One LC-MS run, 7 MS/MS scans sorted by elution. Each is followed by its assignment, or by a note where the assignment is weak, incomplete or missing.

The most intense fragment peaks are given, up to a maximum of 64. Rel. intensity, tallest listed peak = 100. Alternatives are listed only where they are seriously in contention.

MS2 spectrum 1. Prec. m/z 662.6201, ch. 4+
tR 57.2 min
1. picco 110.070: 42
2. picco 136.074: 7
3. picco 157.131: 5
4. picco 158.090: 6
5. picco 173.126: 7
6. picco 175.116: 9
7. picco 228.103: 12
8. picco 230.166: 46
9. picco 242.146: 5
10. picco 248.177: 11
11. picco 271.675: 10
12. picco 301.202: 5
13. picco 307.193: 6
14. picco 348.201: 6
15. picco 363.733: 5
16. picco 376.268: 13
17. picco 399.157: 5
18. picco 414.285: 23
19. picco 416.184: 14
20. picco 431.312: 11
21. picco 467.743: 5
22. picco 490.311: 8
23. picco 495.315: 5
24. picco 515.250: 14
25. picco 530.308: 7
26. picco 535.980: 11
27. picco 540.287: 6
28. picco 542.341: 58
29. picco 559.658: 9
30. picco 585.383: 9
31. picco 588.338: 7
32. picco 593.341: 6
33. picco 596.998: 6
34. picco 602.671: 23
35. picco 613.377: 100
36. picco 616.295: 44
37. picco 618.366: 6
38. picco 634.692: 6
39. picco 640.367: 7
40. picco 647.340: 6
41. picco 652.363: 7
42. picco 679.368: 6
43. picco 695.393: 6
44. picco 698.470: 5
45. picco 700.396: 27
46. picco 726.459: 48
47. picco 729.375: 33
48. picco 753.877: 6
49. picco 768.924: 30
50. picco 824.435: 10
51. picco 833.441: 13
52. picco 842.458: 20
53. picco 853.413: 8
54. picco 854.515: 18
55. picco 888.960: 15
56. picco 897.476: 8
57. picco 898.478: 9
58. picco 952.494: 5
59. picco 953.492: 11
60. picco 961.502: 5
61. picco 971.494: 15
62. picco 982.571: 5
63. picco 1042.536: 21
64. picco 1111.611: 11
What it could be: {"(tmt)-ALQALQQEHK(tmt)AEIITVS(-h2o)DGR": 0.55, "(tmt)-ALQALQQEHK(tmt)AEIITVSD(-h2o)GR": 0.30}
Observed mass: 2646.451 Da
What each peak is (first sequence):
1. picco 110.070: 42 imm(H)
2. picco 136.074: 7 unassigned
3. picco 157.131: 5 unassigned
4. picco 158.090: 6 y_1-NH3
5. picco 173.126: 7 unassigned
6. picco 175.116: 9 y_1
7. picco 228.103: 12 unassigned
8. picco 230.166: 46 cleaved tag
9. picco 242.146: 5 LQ internal
10. picco 248.177: 11 unassigned
11. picco 271.675: 10 unassigned
12. picco 301.202: 5 b_1
13. picco 307.193: 6 unassigned
14. picco 348.201: 6 unassigned
15. picco 363.733: 5 unassigned
16. picco 376.268: 13 unassigned
17. picco 399.157: 5 y_4-NH3
18. picco 414.285: 23 b_2
19. picco 416.184: 14 y_4
20. picco 431.312: 11 unassigned
21. picco 467.743: 5 unassigned
22. picco 490.311: 8 unassigned
23. picco 495.315: 5 HK(tmt) internal
24. picco 515.250: 14 y_5
25. picco 530.308: 7 unassigned
26. picco 535.980: 11 b_10(3+)
27. picco 540.287: 6 unassigned
28. picco 542.341: 58 b_3
29. picco 559.658: 9 b_11(3+)
30. picco 585.383: 9 a_4
31. picco 588.338: 7 unassigned
32. picco 593.341: 6 unassigned
33. picco 596.998: 6 unassigned
34. picco 602.671: 23 b_12(3+)
35. picco 613.377: 100 b_4
36. picco 616.295: 44 y_6
37. picco 618.366: 6 unassigned
38. picco 634.692: 6 unassigned
39. picco 640.367: 7 b_13(3+)
40. picco 647.340: 6 unassigned
41. picco 652.363: 7 unassigned
42. picco 679.368: 6 unassigned
43. picco 695.393: 6 EHK(tmt)A internal
44. picco 698.470: 5 a_5
45. picco 700.396: 27 y_11(2+)
46. picco 726.459: 48 b_5
47. picco 729.375: 33 y_7
48. picco 753.877: 6 unassigned
49. picco 768.924: 30 y_12(2+)
50. picco 824.435: 10 unassigned
51. picco 833.441: 13 y_13(2+)
52. picco 842.458: 20 y_8
53. picco 853.413: 8 unassigned
54. picco 854.515: 18 b_6
55. picco 888.960: 15 y_14-NH3(2+)
56. picco 897.476: 8 y_14(2+)
57. picco 898.478: 9 unassigned
58. picco 952.494: 5 y_15-H2O(2+)
59. picco 953.492: 11 y_9-H2O
60. picco 961.502: 5 y_15(2+)
61. picco 971.494: 15 y_9
62. picco 982.571: 5 b_7
63. picco 1042.536: 21 y_10
64. picco 1111.611: 11 b_8

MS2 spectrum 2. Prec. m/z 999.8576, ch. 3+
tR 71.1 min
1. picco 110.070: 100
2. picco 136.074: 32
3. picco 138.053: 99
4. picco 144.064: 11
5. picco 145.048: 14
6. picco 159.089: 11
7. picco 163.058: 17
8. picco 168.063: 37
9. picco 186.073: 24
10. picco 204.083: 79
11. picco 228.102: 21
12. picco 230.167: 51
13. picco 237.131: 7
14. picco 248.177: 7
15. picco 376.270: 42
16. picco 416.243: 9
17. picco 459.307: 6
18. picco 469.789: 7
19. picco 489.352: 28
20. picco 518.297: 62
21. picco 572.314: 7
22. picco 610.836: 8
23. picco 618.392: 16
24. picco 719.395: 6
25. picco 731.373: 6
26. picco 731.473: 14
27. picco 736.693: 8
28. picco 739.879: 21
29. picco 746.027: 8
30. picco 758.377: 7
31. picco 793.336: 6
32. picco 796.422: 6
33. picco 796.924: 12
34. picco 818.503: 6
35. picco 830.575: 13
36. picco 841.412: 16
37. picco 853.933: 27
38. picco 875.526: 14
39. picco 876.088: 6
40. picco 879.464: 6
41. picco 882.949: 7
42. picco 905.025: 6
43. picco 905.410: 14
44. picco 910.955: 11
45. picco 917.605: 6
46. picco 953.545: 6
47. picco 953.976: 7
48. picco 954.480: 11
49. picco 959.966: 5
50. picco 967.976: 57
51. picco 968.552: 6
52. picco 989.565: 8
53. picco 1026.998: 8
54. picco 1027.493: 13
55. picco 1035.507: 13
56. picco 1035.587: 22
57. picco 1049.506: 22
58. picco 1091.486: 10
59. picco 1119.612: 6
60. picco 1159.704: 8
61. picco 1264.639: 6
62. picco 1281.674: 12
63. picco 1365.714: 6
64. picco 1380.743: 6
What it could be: {"(tmt)-QVDEGM(ox)WPPPN(deam)NLLNQSPK(tmt)K(tmt) as its M+1 isotope": 0.35, "(tmt)-QVDEGM(ox)WPPPNN(deam)LLNQSPK(tmt)K(tmt) as its M+1 isotope": 0.30}
Observed mass: 2996.551 Da (M+1 peak)
What each peak is (first sequence):
1. picco 110.070: 100 unassigned
2. picco 136.074: 32 unassigned
3. picco 138.053: 99 unassigned
4. picco 144.064: 11 unassigned
5. picco 145.048: 14 unassigned
6. picco 159.089: 11 imm(W)
7. picco 163.058: 17 unassigned
8. picco 168.063: 37 unassigned
9. picco 186.073: 24 unassigned
10. picco 204.083: 79 unassigned
11. picco 228.102: 21 unassigned
12. picco 230.167: 51 cleaved tag
13. picco 237.131: 7 unassigned
14. picco 248.177: 7 unassigned
15. picco 376.270: 42 y_1
16. picco 416.243: 9 unassigned
17. picco 459.307: 6 y_4(2+)
18. picco 469.789: 7 unassigned
19. picco 489.352: 28 unassigned
20. picco 518.297: 62 unassigned
21. picco 572.314: 7 b_3
22. picco 610.836: 8 unassigned
23. picco 618.392: 16 unassigned
24. picco 719.395: 6 unassigned
25. picco 731.373: 6 unassigned
26. picco 731.473: 14 unassigned
27. picco 736.693: 8 unassigned
28. picco 739.879: 21 unassigned
29. picco 746.027: 8 unassigned
30. picco 758.377: 7 b_5
31. picco 793.336: 6 unassigned
32. picco 796.422: 6 unassigned
33. picco 796.924: 12 unassigned
34. picco 818.503: 6 unassigned
35. picco 830.575: 13 y_3
36. picco 841.412: 16 b_6-CH4SO
37. picco 853.933: 27 unassigned
38. picco 875.526: 14 unassigned
39. picco 876.088: 6 unassigned
40. picco 879.464: 6 unassigned
41. picco 882.949: 7 unassigned
42. picco 905.025: 6 y_12(2+)
43. picco 905.410: 14 b_6
44. picco 910.955: 11 unassigned
45. picco 917.605: 6 y_4
46. picco 953.545: 6 y_13(2+)
47. picco 953.976: 7 unassigned
48. picco 954.480: 11 unassigned
49. picco 959.966: 5 unassigned
50. picco 967.976: 57 unassigned
51. picco 968.552: 6 unassigned
52. picco 989.565: 8 unassigned
53. picco 1026.998: 8 unassigned
54. picco 1027.493: 13 b_7-CH4SO
55. picco 1035.507: 13 unassigned
56. picco 1035.587: 22 unassigned
57. picco 1049.506: 22 unassigned
58. picco 1091.486: 10 b_7
59. picco 1119.612: 6 unassigned
60. picco 1159.704: 8 y_6
61. picco 1264.639: 6 unassigned
62. picco 1281.674: 12 unassigned
63. picco 1365.714: 6 unassigned
64. picco 1380.743: 6 unassigned

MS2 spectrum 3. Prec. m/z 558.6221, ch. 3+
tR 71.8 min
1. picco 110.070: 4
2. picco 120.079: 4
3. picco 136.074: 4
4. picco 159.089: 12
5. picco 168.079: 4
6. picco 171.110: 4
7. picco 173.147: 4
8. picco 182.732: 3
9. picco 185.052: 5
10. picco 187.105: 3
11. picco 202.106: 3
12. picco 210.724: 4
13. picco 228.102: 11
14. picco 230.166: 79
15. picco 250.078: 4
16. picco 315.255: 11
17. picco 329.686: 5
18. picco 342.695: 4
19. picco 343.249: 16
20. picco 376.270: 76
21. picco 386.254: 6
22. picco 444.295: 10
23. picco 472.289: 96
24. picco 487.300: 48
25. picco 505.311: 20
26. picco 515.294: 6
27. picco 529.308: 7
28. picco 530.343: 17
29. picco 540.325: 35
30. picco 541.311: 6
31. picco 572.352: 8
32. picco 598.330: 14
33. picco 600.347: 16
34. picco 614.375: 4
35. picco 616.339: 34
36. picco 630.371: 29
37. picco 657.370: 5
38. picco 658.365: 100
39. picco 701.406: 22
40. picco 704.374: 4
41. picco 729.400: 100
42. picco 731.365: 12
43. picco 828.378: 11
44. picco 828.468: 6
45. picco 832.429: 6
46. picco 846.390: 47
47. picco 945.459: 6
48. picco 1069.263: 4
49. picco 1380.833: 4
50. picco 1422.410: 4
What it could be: {"(tmt)-LEWAVDDE(-h2o)EK(tmt)": 0.70, "(tmt)-LEWAVDDEE(-h2o)K(tmt)": 0.20}
Observed mass: 1672.844 Da
What each peak is (first sequence):
1. picco 110.070: 4 unassigned
2. picco 120.079: 4 unassigned
3. picco 136.074: 4 unassigned
4. picco 159.089: 12 imm(W)
5. picco 168.079: 4 unassigned
6. picco 171.110: 4 AV internal
7. picco 173.147: 4 unassigned
8. picco 182.732: 3 unassigned
9. picco 185.052: 5 unassigned
10. picco 187.105: 3 unassigned
11. picco 202.106: 3 unassigned
12. picco 210.724: 4 unassigned
13. picco 228.102: 11 unassigned
14. picco 230.166: 79 cleaved tag
15. picco 250.078: 4 unassigned
16. picco 315.255: 11 a_1
17. picco 329.686: 5 unassigned
18. picco 342.695: 4 unassigned
19. picco 343.249: 16 b_1
20. picco 376.270: 76 y_1
21. picco 386.254: 6 unassigned
22. picco 444.295: 10 a_2
23. picco 472.289: 96 b_2
24. picco 487.300: 48 y_2-H2O
25. picco 505.311: 20 y_2
26. picco 515.294: 6 unassigned
27. picco 529.308: 7 unassigned
28. picco 530.343: 17 unassigned
29. picco 540.325: 35 unassigned
30. picco 541.311: 6 unassigned
31. picco 572.352: 8 unassigned
32. picco 598.330: 14 y_3-H2O
33. picco 600.347: 16 unassigned
34. picco 614.375: 4 unassigned
35. picco 616.339: 34 y_3
36. picco 630.371: 29 a_3
37. picco 657.370: 5 unassigned
38. picco 658.365: 100 b_3
39. picco 701.406: 22 a_4
40. picco 704.374: 4 unassigned
41. picco 729.400: 100 b_4
42. picco 731.365: 12 y_4
43. picco 828.378: 11 y_5-H2O
44. picco 828.468: 6 b_5
45. picco 832.429: 6 unassigned
46. picco 846.390: 47 y_5
47. picco 945.459: 6 y_6
48. picco 1069.263: 4 unassigned
49. picco 1380.833: 4 unassigned
50. picco 1422.410: 4 unassigned

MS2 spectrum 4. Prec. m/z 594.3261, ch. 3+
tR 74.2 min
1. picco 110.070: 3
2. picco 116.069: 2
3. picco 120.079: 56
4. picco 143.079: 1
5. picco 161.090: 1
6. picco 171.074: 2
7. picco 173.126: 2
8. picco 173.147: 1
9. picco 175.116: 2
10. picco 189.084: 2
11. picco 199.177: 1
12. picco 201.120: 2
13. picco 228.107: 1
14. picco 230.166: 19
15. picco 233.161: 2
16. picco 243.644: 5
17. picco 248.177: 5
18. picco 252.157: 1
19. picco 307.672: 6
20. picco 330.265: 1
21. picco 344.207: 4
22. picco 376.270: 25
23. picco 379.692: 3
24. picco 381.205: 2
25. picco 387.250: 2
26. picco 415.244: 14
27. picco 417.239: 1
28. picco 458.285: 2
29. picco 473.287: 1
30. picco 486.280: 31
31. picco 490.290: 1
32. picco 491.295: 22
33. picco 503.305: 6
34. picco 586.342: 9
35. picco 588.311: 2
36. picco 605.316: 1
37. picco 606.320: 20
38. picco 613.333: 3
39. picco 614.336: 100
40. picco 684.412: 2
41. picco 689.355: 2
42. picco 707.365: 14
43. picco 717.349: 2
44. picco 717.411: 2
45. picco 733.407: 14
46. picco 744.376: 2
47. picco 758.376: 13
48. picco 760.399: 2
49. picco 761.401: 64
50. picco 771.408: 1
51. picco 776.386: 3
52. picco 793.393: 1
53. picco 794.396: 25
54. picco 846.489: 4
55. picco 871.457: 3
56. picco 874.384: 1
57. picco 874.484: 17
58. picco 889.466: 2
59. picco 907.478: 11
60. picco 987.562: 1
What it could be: {"(tmt)-NAAQFLLSTN(deam)DK(tmt)": 0.99}
Theoretical neutral mass: 1779.9773 Da
Intensity explained: 86%
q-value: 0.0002
Observed mass: 1779.956 Da
What each peak is:
1. picco 110.070: 3 unassigned
2. picco 116.069: 2 unassigned
3. picco 120.079: 56 imm(F)
4. picco 143.079: 1 AA internal
5. picco 161.090: 1 ST-CO internal
6. picco 171.074: 2 ST-H2O internal
7. picco 173.126: 2 LS-CO internal
8. picco 173.147: 1 unassigned
9. picco 175.116: 2 unassigned
10. picco 189.084: 2 ST internal
11. picco 199.177: 1 unassigned
12. picco 201.120: 2 LS internal
13. picco 228.107: 1 unassigned
14. picco 230.166: 19 cleaved tag
15. picco 233.161: 2 unassigned
16. picco 243.644: 5 unassigned
17. picco 248.177: 5 unassigned
18. picco 252.157: 1 unassigned
19. picco 307.672: 6 unassigned
20. picco 330.265: 1 unassigned
21. picco 344.207: 4 b_1
22. picco 376.270: 25 y_1
23. picco 379.692: 3 unassigned
24. picco 381.205: 2 unassigned
25. picco 387.250: 2 a_2
26. picco 415.244: 14 b_2
27. picco 417.239: 1 unassigned
28. picco 458.285: 2 a_3
29. picco 473.287: 1 y_2-H2O
30. picco 486.280: 31 b_3
31. picco 490.290: 1 unassigned
32. picco 491.295: 22 y_2
33. picco 503.305: 6 unassigned
34. picco 586.342: 9 a_4
35. picco 588.311: 2 y_3-H2O
36. picco 605.316: 1 unassigned
37. picco 606.320: 20 y_3
38. picco 613.333: 3 unassigned
39. picco 614.336: 100 b_4
40. picco 684.412: 2 unassigned
41. picco 689.355: 2 y_4-H2O
42. picco 707.365: 14 y_4
43. picco 717.349: 2 unassigned
44. picco 717.411: 2 unassigned
45. picco 733.407: 14 a_5
46. picco 744.376: 2 b_5-NH3
47. picco 758.376: 13 unassigned
48. picco 760.399: 2 unassigned
49. picco 761.401: 64 b_5
50. picco 771.408: 1 unassigned
51. picco 776.386: 3 y_5-H2O
52. picco 793.393: 1 unassigned
53. picco 794.396: 25 y_5
54. picco 846.489: 4 a_6
55. picco 871.457: 3 unassigned
56. picco 874.384: 1 unassigned
57. picco 874.484: 17 b_6
58. picco 889.466: 2 y_6-H2O
59. picco 907.478: 11 y_6
60. picco 987.562: 1 b_7

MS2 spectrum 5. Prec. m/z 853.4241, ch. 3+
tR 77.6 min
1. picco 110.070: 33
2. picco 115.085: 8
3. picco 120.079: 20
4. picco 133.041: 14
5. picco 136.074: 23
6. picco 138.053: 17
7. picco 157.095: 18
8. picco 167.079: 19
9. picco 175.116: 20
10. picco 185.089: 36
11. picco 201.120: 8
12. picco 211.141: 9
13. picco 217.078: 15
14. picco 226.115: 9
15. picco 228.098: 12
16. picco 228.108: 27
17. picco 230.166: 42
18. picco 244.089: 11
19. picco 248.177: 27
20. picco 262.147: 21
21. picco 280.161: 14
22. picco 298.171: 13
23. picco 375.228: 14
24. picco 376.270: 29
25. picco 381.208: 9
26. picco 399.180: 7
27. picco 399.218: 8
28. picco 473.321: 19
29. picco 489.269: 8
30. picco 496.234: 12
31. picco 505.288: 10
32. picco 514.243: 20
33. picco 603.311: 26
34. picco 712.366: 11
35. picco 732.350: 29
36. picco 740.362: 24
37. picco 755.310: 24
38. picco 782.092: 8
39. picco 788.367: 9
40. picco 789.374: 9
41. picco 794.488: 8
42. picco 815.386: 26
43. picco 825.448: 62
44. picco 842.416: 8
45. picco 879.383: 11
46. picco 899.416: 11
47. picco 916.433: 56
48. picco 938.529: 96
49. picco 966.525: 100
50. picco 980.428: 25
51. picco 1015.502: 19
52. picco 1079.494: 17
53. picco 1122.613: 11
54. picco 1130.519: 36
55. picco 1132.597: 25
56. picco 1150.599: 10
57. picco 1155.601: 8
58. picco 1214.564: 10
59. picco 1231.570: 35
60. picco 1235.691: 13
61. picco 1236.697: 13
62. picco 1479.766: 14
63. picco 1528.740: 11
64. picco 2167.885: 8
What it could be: {"IYRGYSLLPSITDVTM(ox)ENNLSR": 0.99}
Theoretical neutral mass: 2557.2846 Da
Intensity explained: 55%
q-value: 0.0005
Observed mass: 2557.250 Da
What each peak is:
1. picco 110.070: 33 unassigned
2. picco 115.085: 8 unassigned
3. picco 120.079: 20 unassigned
4. picco 133.041: 14 unassigned
5. picco 136.074: 23 imm(Y)
6. picco 138.053: 17 unassigned
7. picco 157.095: 18 unassigned
8. picco 167.079: 19 unassigned
9. picco 175.116: 20 y_1
10. picco 185.089: 36 unassigned
11. picco 201.120: 8 unassigned
12. picco 211.141: 9 unassigned
13. picco 217.078: 15 unassigned
14. picco 226.115: 9 unassigned
15. picco 228.098: 12 unassigned
16. picco 228.108: 27 unassigned
17. picco 230.166: 42 unassigned
18. picco 244.089: 11 unassigned
19. picco 248.177: 27 unassigned
20. picco 262.147: 21 y_2
21. picco 280.161: 14 LPS-H2O internal
22. picco 298.171: 13 LPS internal
23. picco 375.228: 14 y_3
24. picco 376.270: 29 unassigned
25. picco 381.208: 9 unassigned
26. picco 399.180: 7 unassigned
27. picco 399.218: 8 PSIT internal
28. picco 473.321: 19 unassigned
29. picco 489.269: 8 y_4
30. picco 496.234: 12 unassigned
31. picco 505.288: 10 unassigned
32. picco 514.243: 20 PSITD internal
33. picco 603.311: 26 y_5
34. picco 712.366: 11 a_6
35. picco 732.350: 29 y_6
36. picco 740.362: 24 b_6
37. picco 755.310: 24 unassigned
38. picco 782.092: 8 unassigned
39. picco 788.367: 9 unassigned
40. picco 789.374: 9 unassigned
41. picco 794.488: 8 unassigned
42. picco 815.386: 26 y_7-CH4SO
43. picco 825.448: 62 unassigned
44. picco 842.416: 8 unassigned
45. picco 879.383: 11 y_7
46. picco 899.416: 11 unassigned
47. picco 916.433: 56 y_8-CH4SO
48. picco 938.529: 96 a_8
49. picco 966.525: 100 b_8
50. picco 980.428: 25 y_8
51. picco 1015.502: 19 y_9-CH4SO
52. picco 1079.494: 17 y_9
53. picco 1122.613: 11 a_10
54. picco 1130.519: 36 y_10-CH4SO
55. picco 1132.597: 25 b_10-H2O
56. picco 1150.599: 10 b_10
57. picco 1155.601: 8 unassigned
58. picco 1214.564: 10 y_21-NH3(2+)
59. picco 1231.570: 35 y_11-CH4SO
60. picco 1235.691: 13 unassigned
61. picco 1236.697: 13 unassigned
62. picco 1479.766: 14 b_13
63. picco 1528.740: 11 y_14-CH4SO
64. picco 2167.885: 8 unassigned

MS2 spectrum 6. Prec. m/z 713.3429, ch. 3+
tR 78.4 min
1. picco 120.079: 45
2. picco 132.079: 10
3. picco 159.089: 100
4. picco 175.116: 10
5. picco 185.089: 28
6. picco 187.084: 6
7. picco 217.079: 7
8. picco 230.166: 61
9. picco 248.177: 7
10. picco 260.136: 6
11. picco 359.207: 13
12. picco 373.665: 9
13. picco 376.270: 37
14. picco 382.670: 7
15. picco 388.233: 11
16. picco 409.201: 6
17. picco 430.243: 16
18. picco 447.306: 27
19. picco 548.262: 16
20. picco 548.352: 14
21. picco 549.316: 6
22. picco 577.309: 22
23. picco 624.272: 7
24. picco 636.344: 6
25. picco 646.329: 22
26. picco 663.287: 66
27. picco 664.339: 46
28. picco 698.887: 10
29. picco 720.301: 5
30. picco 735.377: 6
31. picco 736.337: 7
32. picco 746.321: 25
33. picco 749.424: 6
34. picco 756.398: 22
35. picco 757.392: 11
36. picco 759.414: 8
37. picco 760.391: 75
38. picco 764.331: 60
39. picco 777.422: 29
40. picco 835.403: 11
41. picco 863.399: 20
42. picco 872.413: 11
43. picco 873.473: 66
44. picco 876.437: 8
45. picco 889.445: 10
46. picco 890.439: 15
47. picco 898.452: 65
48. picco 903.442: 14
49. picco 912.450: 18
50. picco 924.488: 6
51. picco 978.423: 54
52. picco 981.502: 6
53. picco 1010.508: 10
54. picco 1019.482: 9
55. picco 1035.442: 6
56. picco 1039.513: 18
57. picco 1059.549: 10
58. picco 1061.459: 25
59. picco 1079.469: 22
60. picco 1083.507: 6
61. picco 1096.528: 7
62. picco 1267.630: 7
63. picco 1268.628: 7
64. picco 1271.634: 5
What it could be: {"(tmt)-SAC(cam)DTVDTWLD(-h2o)DTAK(tmt)": 0.45, "(tmt)-SAC(cam)DTVDTWLDD(-h2o)TAK(tmt)": 0.45}
Observed mass: 2137.007 Da
What each peak is (first sequence):
1. picco 120.079: 45 unassigned
2. picco 132.079: 10 unassigned
3. picco 159.089: 100 imm(W)
4. picco 175.116: 10 unassigned
5. picco 185.089: 28 unassigned
6. picco 187.084: 6 unassigned
7. picco 217.079: 7 DT internal
8. picco 230.166: 61 cleaved tag
9. picco 248.177: 7 unassigned
10. picco 260.136: 6 unassigned
11. picco 359.207: 13 unassigned
12. picco 373.665: 9 unassigned
13. picco 376.270: 37 y_1
14. picco 382.670: 7 unassigned
15. picco 388.233: 11 b_2
16. picco 409.201: 6 unassigned
17. picco 430.243: 16 unassigned
18. picco 447.306: 27 y_2
19. picco 548.262: 16 b_3
20. picco 548.352: 14 y_3
21. picco 549.316: 6 unassigned
22. picco 577.309: 22 unassigned
23. picco 624.272: 7 unassigned
24. picco 636.344: 6 unassigned
25. picco 646.329: 22 unassigned
26. picco 663.287: 66 b_4
27. picco 664.339: 46 unassigned
28. picco 698.887: 10 unassigned
29. picco 720.301: 5 unassigned
30. picco 735.377: 6 unassigned
31. picco 736.337: 7 a_5
32. picco 746.321: 25 b_5-H2O
33. picco 749.424: 6 unassigned
34. picco 756.398: 22 unassigned
35. picco 757.392: 11 unassigned
36. picco 759.414: 8 unassigned
37. picco 760.391: 75 y_5
38. picco 764.331: 60 b_5
39. picco 777.422: 29 unassigned
40. picco 835.403: 11 a_6
41. picco 863.399: 20 b_6
42. picco 872.413: 11 unassigned
43. picco 873.473: 66 y_6
44. picco 876.437: 8 unassigned
45. picco 889.445: 10 unassigned
46. picco 890.439: 15 unassigned
47. picco 898.452: 65 unassigned
48. picco 903.442: 14 unassigned
49. picco 912.450: 18 unassigned
50. picco 924.488: 6 unassigned
51. picco 978.423: 54 b_7
52. picco 981.502: 6 unassigned
53. picco 1010.508: 10 unassigned
54. picco 1019.482: 9 unassigned
55. picco 1035.442: 6 unassigned
56. picco 1039.513: 18 unassigned
57. picco 1059.549: 10 y_7
58. picco 1061.459: 25 b_8-H2O
59. picco 1079.469: 22 b_8
60. picco 1083.507: 6 unassigned
61. picco 1096.528: 7 unassigned
62. picco 1267.630: 7 unassigned
63. picco 1268.628: 7 unassigned
64. picco 1271.634: 5 unassigned

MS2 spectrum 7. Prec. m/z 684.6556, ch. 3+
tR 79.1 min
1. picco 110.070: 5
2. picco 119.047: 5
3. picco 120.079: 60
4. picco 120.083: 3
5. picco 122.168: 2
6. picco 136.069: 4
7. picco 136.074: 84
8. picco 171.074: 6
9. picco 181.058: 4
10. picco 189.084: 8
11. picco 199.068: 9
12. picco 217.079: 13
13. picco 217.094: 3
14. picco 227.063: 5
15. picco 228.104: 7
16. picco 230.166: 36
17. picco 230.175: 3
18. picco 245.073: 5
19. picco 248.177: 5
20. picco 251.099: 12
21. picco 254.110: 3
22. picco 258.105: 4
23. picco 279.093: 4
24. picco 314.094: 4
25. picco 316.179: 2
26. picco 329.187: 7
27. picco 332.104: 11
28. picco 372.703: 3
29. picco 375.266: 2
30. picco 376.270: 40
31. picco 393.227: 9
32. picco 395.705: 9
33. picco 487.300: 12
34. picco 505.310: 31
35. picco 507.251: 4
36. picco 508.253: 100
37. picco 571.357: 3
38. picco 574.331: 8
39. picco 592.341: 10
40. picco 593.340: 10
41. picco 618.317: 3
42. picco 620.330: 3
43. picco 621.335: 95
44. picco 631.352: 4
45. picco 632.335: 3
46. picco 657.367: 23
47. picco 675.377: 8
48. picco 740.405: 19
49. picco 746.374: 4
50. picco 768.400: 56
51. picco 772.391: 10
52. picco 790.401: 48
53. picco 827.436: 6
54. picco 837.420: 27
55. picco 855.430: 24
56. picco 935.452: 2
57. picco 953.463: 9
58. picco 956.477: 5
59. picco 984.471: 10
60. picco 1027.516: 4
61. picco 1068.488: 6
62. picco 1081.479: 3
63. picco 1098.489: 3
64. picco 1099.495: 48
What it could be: {"(tmt)-YDLFSEDYDT(-h2o)SEK(tmt)": 0.80, "(tmt)-YDLFSEDYDTS(-h2o)EK(tmt)": 0.10}
Observed mass: 2050.945 Da
What each peak is (first sequence):
1. picco 110.070: 5 unassigned
2. picco 119.047: 5 unassigned
3. picco 120.079: 60 imm(F)
4. picco 120.083: 3 unassigned
5. picco 122.168: 2 unassigned
6. picco 136.069: 4 unassigned
7. picco 136.074: 84 imm(Y)
8. picco 171.074: 6 T(-h2o)S internal
9. picco 181.058: 4 DT(-h2o)-H2O internal
10. picco 189.084: 8 SE-CO internal
11. picco 199.068: 9 DT(-h2o) internal
12. picco 217.079: 13 SE internal
13. picco 217.094: 3 unassigned
14. picco 227.063: 5 ED-H2O internal
15. picco 228.104: 7 unassigned
16. picco 230.166: 36 cleaved tag
17. picco 230.175: 3 unassigned
18. picco 245.073: 5 ED internal
19. picco 248.177: 5 unassigned
20. picco 251.099: 12 DY-CO internal
21. picco 254.110: 3 unassigned
22. picco 258.105: 4 unassigned
23. picco 279.093: 4 DY internal
24. picco 314.094: 4 SED-H2O internal
25. picco 316.179: 2 unassigned
26. picco 329.187: 7 y_4-H2O(2+)
27. picco 332.104: 11 SED internal
28. picco 372.703: 3 unassigned
29. picco 375.266: 2 unassigned
30. picco 376.270: 40 y_1
31. picco 393.227: 9 b_1
32. picco 395.705: 9 y_5(2+)
33. picco 487.300: 12 y_2-H2O
34. picco 505.310: 31 y_2
35. picco 507.251: 4 unassigned
36. picco 508.253: 100 b_2
37. picco 571.357: 3 unassigned
38. picco 574.331: 8 y_3-H2O
39. picco 592.341: 10 y_3
40. picco 593.340: 10 a_3
41. picco 618.317: 3 unassigned
42. picco 620.330: 3 unassigned
43. picco 621.335: 95 b_3
44. picco 631.352: 4 unassigned
45. picco 632.335: 3 unassigned
46. picco 657.367: 23 y_4-H2O
47. picco 675.377: 8 y_4
48. picco 740.405: 19 a_4
49. picco 746.374: 4 unassigned
50. picco 768.400: 56 b_4
51. picco 772.391: 10 y_5-H2O
52. picco 790.401: 48 y_5
53. picco 827.436: 6 a_5
54. picco 837.420: 27 b_5-H2O
55. picco 855.430: 24 b_5
56. picco 935.452: 2 y_6-H2O
57. picco 953.463: 9 y_6
58. picco 956.477: 5 a_6
59. picco 984.471: 10 b_6
60. picco 1027.516: 4 unassigned
61. picco 1068.488: 6 y_7
62. picco 1081.479: 3 b_7-H2O
63. picco 1098.489: 3 unassigned
64. picco 1099.495: 48 b_7

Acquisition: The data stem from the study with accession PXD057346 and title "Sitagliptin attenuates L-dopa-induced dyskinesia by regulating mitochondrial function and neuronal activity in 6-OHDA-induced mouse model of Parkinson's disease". Organism: Mus musculus. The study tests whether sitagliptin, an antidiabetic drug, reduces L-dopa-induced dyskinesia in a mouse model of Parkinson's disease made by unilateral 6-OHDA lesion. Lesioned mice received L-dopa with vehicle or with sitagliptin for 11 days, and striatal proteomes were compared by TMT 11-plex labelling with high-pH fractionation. The peptides result from digestion with trypsin. Fragment spectra were generated by HCD and measured on Orbitrap Exploris 240.